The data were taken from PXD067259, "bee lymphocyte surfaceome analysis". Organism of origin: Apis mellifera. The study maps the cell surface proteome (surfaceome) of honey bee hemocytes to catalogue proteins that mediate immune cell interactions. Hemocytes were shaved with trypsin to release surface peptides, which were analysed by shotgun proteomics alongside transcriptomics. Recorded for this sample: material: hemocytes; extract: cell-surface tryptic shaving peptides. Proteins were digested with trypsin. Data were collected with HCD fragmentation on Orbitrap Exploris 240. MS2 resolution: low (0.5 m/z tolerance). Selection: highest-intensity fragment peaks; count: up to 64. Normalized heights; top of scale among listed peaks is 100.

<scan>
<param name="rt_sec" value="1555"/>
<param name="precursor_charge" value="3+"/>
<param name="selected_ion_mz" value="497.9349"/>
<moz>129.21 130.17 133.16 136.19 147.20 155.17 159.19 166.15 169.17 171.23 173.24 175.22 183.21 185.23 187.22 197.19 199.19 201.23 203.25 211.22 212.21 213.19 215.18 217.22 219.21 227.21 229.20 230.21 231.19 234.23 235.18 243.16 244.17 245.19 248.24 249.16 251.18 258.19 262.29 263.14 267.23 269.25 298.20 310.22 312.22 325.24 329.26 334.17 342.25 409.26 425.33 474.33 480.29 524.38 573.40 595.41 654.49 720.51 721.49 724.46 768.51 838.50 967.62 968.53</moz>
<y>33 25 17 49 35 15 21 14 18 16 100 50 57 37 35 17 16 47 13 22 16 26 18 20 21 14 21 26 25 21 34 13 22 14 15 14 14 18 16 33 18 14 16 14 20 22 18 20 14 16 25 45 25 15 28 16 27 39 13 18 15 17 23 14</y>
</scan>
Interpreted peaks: 173.24 (a2), 175.22 (y1), 183.21 (b2-H2O), 201.23 (b2), 213.19 (y3++), 298.20 (b3-NH3 or y5++), 312.22 (y2), 425.33 (y3), 524.38 (y4), 595.41 (y5), 654.49 (b6), 724.46 (y6), 768.51 (b7), 838.50 (y7), 967.62 (y8)
First choice: SLNPIENEAVLHR
Chance of being right: 99%
Modified residues: none; Formula: C64H106N20O21; Monoisotopic mass: 1490.7841 Da; Cleavages seen: 9 of 12; Protein match: tRNA (cytosine(34)-C(5))-methyltransferase (411579, A0A7M7IFD0); Position in protein: 326-338; Species: Apis mellifera; Measured neutral mass: 1490.783 Da; Termini: one end was not made by the enzyme; Residues whose order the peaks leave open: S1-L2, N3-I5